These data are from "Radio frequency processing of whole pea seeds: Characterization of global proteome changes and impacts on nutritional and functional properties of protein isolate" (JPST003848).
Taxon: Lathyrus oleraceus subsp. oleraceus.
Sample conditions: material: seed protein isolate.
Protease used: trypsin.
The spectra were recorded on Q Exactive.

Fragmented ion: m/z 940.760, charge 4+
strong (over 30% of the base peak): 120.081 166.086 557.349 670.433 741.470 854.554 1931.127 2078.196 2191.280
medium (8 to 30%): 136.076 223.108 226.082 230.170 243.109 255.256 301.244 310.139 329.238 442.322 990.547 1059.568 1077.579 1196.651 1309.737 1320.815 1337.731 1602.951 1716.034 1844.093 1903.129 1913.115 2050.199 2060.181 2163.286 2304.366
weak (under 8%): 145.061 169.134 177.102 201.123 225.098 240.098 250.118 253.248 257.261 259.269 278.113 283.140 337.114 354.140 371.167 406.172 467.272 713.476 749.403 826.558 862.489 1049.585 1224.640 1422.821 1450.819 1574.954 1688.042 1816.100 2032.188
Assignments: [(166.086, "y1"), (223.108, "y2"), (310.139, "y3"), (329.238, "b1"), (442.322, "b2"), (557.349, "b3"), (670.433, "b4"), (741.470, "b5"), (854.554, "b6"), (1320.815, "b10"), (1602.951, "b13"), (1716.034, "b14"), (1844.093, "b15"), (1931.127, "b16"), (2078.196, "b17"), (2191.280, "b18"), (2304.366, "b19"), (1913.115, "b16-H2O"), (2060.181, "b17-H2O"), (301.244, "a1"), (713.476, "a5"), (826.558, "a6"), (1574.954, "a13"), (1688.042, "a14"), (1816.100, "a15"), (1903.129, "a16"), (2050.199, "a17"), (2163.286, "a18"), (145.061, "internal SG"), (201.123, "internal LS"), (243.109, "internal NQ"), (250.118, "internal NY-CO"), (278.113, "internal NY"), (283.140, "internal PGQ"), (371.167, "internal QNQ"), (406.172, "internal QNY"), (467.272, "internal PVNR"), (120.081, "immonium F"), (136.076, "immonium Y"), (230.170, "tag ion")]
Candidate: [TMT6plex]-VLDLAIPVNRPGQLQSFLLSGNQNQQNYLSGF 99%
Modified residues: a TMT 6/10/11-plex tag on the N-terminus
Formula: C166[13C]4H268N45[15N]O50
Theoretical neutral mass: 3758.9947 Da
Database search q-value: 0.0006
Precursor neutral mass: 3759.011 Da
Peptide ends: one end was not made by the enzyme